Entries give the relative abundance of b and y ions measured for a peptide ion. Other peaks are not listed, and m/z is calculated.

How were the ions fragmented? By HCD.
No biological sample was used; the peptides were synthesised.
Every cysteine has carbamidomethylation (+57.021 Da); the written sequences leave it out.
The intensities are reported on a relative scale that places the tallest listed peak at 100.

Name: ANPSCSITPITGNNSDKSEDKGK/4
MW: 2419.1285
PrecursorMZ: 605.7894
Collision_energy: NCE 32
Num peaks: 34
147.113 3 y1
186.087 28 b2
204.134 9 y2
332.229 12 y3
370.172 2 b4
396.217 2 y7²⁺
447.256 4 y4
460.551 1 y13³⁺
530.203 1 b5
530.597 37 y15³⁺
564.280 5 y16³⁺
576.299 2 y5
611.289 3 y11²⁺
617.235 8 b6
639.800 19 y12²⁺
663.331 6 y6
690.323 71 y13²⁺
730.319 8 b7
745.690 15 y21³⁺
746.866 20 y14²⁺
791.426 6 y7
795.392 100 y15²⁺
831.367 5 b8
845.916 24 y16²⁺
902.458 2 y17²⁺
906.453 2 y8
945.974 4 y18²⁺
993.485 3 y9
1025.989 3 y19²⁺
1069.505 4 y20²⁺
1107.528 1 y10
1278.592 4 y12
1379.640 5 y13
1589.777 1 y15

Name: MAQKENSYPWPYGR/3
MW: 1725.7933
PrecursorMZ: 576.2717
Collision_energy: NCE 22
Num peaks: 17
203.085 7 b2
246.632 11 y4²⁺
331.143 2 b3
388.198 71 y6²⁺
469.730 2 y7²⁺
476.713 11 b8²⁺
492.257 83 y4
525.240 11 b9²⁺
618.279 6 b10²⁺
678.336 16 y5
698.836 2 y11²⁺
702.324 2 b6
762.865 8 y12²⁺
775.389 100 y6
789.356 27 b7
798.384 7 y13²⁺
952.419 40 b8

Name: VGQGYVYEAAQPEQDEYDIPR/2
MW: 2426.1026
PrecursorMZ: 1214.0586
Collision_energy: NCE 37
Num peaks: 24
157.097 5 b2
175.119 25 y1
272.172 66 y2
285.156 11 b3
342.177 9 b4
385.256 100 y3
500.283 8 y4
505.241 15 b5
604.309 4 b6
663.346 19 y5
792.389 42 y6
896.415 1 b8
907.416 7 y7
967.452 2 b9
1035.474 11 y8
1038.489 1 b10
1164.517 3 y9
1261.570 80 y10
1389.628 8 y11
1460.665 17 y12
1531.702 16 y13
1660.745 7 y14
1823.808 9 y15
1922.877 2 y16

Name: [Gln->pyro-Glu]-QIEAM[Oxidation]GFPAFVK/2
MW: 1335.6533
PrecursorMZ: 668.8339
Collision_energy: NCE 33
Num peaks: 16
147.113 24 y1
225.123 25 b2
246.181 18 y2
354.166 59 b3
393.250 16 y3
425.203 47 b4
456.736 6 y8²⁺
464.287 5 y4
492.255 6 y9²⁺
561.340 100 y5
572.238 19 b5
629.260 13 b6
708.408 11 y6
765.429 69 y7
912.465 17 y8
983.502 7 y9

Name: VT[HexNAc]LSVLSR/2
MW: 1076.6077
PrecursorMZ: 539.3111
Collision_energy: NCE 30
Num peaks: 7
175.119 26 y1
262.151 9 y2
337.713 6 y6²⁺
375.235 43 y3
474.303 34 y4
561.336 83 y5
674.420 100 y6

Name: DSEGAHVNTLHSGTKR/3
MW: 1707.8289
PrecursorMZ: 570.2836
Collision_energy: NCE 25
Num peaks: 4
343.191 50 y6²⁺
548.315 50 y5
625.342 100 y11²⁺
689.371 100 y13²⁺

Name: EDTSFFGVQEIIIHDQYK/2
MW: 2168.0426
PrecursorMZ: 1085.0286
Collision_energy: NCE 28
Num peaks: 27
310.176 18 y2
346.124 9 b3
433.157 9 b4
438.235 18 y3
553.262 32 y4
580.225 9 b5
690.321 95 y5
721.886 27 y12²⁺
727.293 9 b6
784.315 9 b7
795.420 59 y13²⁺
803.405 73 y6
868.954 27 y14²⁺
883.383 18 b8
912.470 23 y15²⁺
916.489 55 y7
962.994 64 y16²⁺
1020.507 5 y17²⁺
1029.573 36 y8
1158.615 45 y9
1253.568 9 b11
1286.674 77 y10
1366.652 9 b12
1385.742 27 y11
1442.764 100 y12
1589.832 64 y13
1731.822 9 b15

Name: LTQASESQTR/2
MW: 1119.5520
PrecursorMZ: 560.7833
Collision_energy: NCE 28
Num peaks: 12
175.119 7 y1
215.139 27 b2
276.167 9 y2
414.235 7 b4
453.717 31 y8²⁺
491.257 35 y4
504.241 36 y9²⁺
620.300 30 y5
707.332 73 y6
778.369 100 y7
906.428 70 y8
1007.475 8 y9

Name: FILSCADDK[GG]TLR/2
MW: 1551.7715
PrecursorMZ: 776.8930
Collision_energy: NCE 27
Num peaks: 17
175.119 14 y1
261.160 76 b2
374.244 19 b3
389.251 7 y3
461.276 4 b4
546.759 18 y8²⁺
590.275 25 y9²⁺
621.307 6 b5
631.389 15 y4
646.817 85 y10²⁺
703.359 10 y11²⁺
746.416 18 y5
861.442 30 y6
932.480 41 y7
1092.510 54 y8
1179.542 100 y9
1292.626 74 y10